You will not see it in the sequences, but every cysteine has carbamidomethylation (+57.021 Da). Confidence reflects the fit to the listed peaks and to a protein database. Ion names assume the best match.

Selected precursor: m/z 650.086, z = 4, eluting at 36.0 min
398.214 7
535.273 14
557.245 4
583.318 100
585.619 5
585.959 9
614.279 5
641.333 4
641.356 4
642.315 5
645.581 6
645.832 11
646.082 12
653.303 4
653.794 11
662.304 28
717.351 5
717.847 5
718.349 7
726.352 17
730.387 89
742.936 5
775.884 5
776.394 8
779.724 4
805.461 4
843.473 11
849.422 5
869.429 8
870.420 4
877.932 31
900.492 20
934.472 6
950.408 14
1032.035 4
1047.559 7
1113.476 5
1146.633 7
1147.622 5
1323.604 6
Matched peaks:
m/z 398.214: y3
m/z 535.273: y4
m/z 557.245: y9(2+)
m/z 583.318: b5
m/z 585.619: y15(3+)
m/z 585.959: y15(3+) 13C
m/z 645.581: precursor-H2O(4+)
m/z 645.832: precursor-NH3(4+)
m/z 646.082: precursor-NH3(4+) 13C
m/z 653.303: y11-H2O(2+)
m/z 653.794: y11-NH3(2+)
m/z 662.304: y11(2+)
m/z 717.351: y12-H2O(2+)
m/z 717.847: y12-NH3(2+)
m/z 718.349: y12-NH3(2+) 13C
m/z 726.352: y12(2+)
m/z 730.387: b6
m/z 742.936: b13(2+)
m/z 775.884: y13(2+)
m/z 779.724: b20(3+)
m/z 843.473: b7
m/z 849.422: y14(2+)
m/z 869.429: y15-NH3(2+)
m/z 877.932: y15(2+)
m/z 900.492: b8
m/z 934.472: y16(2+)
m/z 950.408: y8
m/z 1032.035: b18(2+)
m/z 1047.559: b9
m/z 1113.476: y9
m/z 1146.633: b10
m/z 1323.604: y11
Call: RIPTDFIGFVKPLYGNEDHHNK
Est. probability: 0.99
Modifications: none
Molecular formula: C119H177N33O33
Calculated mass: 2596.3187 Da
Share of listed intensity explained: 92%
Bond coverage: 12 of 21
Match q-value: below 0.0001
Protein: Glucose-6-phosphate isomerase (pgi, A0AAC9D3M2)

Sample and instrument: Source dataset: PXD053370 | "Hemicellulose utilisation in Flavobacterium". Organism of origin: Flavobacterium sp. F52. Cultures harvested at mid-late growth, lysed by boiling in LDS buffer, single SDS-PAGE gel band excised, reduced/alkylated, trypsin digested; nanoLC-ESI-MS/MS on Orbitrap Fusion, 60 min gradient, 25 cm column; MaxQuant LFQ. Conditions of this sample: strain: DSM2064 (UW101); material: whole cells; medium: minimal A medium with xyloglucan. Protease for the digest: trypsin. Acquired on Orbitrap Fusion.